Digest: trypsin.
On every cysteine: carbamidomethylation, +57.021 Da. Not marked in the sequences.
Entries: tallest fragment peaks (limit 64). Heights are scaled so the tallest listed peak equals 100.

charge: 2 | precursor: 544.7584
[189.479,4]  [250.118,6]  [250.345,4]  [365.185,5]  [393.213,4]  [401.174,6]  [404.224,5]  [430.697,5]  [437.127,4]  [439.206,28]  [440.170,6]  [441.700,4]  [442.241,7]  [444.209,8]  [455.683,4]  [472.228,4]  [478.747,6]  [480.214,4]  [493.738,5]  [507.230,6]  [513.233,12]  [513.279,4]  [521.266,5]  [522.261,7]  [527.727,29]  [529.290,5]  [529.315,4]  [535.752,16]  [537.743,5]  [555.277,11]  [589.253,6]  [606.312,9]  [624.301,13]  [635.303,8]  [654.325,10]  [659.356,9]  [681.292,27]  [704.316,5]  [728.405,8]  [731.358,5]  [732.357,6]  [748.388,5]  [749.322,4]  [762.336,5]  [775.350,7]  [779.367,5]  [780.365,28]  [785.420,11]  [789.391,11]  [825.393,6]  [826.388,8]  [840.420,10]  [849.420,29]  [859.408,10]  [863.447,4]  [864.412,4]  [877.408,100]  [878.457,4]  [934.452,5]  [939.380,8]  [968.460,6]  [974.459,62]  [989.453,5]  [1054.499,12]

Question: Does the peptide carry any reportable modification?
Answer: The answer is no.

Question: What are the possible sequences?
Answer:
* NPPVNSDMSK (99%)

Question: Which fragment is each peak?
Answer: y3 at 365.185, y8-17(2+) at 430.697, y8(2+) at 439.206, y4 at 480.214, int(PVNSD) at 513.233, b5 at 522.261, precursor-18(2+) at 535.752, y6 at 681.292, y7-18 at 762.336, y7 at 780.365, y8-18 at 859.408, y8 at 877.408, y9 at 974.459

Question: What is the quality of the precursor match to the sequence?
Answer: Theoretical m/z 544.7557; mass error +5.0 ppm.

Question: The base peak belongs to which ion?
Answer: Identity of m/z 877.408: y8 - the last 8 residues (PVNSDMSK), charge 1+.

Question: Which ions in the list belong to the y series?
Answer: y3, y4, y6, y7, y8 and y9.

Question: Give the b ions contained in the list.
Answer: b5.